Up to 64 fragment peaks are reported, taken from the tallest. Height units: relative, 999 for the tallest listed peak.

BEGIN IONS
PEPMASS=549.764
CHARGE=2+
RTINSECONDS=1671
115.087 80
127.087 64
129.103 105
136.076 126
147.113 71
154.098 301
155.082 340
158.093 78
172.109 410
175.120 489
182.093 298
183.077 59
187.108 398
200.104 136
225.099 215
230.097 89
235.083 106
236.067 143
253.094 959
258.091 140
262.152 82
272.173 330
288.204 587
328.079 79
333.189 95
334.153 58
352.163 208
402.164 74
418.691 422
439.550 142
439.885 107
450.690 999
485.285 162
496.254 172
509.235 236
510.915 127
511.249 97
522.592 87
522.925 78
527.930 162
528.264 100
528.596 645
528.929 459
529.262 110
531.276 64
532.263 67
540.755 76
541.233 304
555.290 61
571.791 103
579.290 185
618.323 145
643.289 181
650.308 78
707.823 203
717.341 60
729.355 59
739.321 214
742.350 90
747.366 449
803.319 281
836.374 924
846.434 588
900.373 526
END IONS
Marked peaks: y_1 +R (175.120), y_2 +L (288.204), y_5 +TND (618.323), y_6 +E (747.366), y_7 +V (846.434), b_2 +DH (253.094), b_3 +V (352.163), y_1-NH3 (158.093), y_6-H2O (729.355), b_2-H2O (235.083), b_3-H2O (334.153), a_2 (225.099), parent-H2O++ (540.755)
Interpretation: DHVETNDLR, 99%
Molecular formula: C44H71N15O18
Intensity explained: 27%
Cleavages seen: 5 of 8
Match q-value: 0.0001
Source protein: GB1/RHD3-type G domain-containing protein (101742225, A0A8R1WMJ9)
Taxon: Bombyx mori
Neutral mass: 1097.513 Da
Order not shown by the fragments: D1-H2, T5-D7

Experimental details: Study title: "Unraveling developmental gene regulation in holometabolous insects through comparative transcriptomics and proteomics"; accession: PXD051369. The sample material stems from Bombyx mori. Recorded for this sample: material: whole animal; time: pupa, day 3 post-pupation; stage: pupa. The digestion used trypsin. The spectra come from Orbitrap Exploris 480, and fragmentation was by HCD.